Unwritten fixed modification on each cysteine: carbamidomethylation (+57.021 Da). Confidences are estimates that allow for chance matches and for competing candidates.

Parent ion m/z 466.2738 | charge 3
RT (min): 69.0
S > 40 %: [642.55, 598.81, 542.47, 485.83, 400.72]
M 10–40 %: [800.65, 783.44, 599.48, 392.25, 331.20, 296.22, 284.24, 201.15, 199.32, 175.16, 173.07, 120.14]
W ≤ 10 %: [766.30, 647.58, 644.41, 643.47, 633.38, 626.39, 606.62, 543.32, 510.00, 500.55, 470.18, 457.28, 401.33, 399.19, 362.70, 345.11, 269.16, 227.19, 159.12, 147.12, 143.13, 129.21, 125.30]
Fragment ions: 175.16: y1; 331.20: y2; 800.65: y6; 400.72: y6(2+); 457.28: y7(2+); 485.83: y8(2+); 542.47: y9(2+); 598.81: y10(2+); 642.55: y11(2+); 201.15: b2; 783.44: y6-NH3; 633.38: y11-H2O(2+); 296.22: b3-H2O; 173.07: a2; 159.12: W immonium
Rank 1: LSLIGIPWGERR (prob. 99%)
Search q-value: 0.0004 | Organism: Methylorubrum extorquens | Precursor neutral mass: 1395.800 Da | Order taken from the database: P7-E10

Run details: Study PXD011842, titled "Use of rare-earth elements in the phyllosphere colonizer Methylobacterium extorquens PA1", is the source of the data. Source species: Methylorubrum extorquens PA1. Experimental condition: strain: PA1; material: bacterial cells. The protease here was trypsin. MS2 spectra: HCD, acquired on Orbitrap Fusion. Fragment tolerance: 0.5 m/z.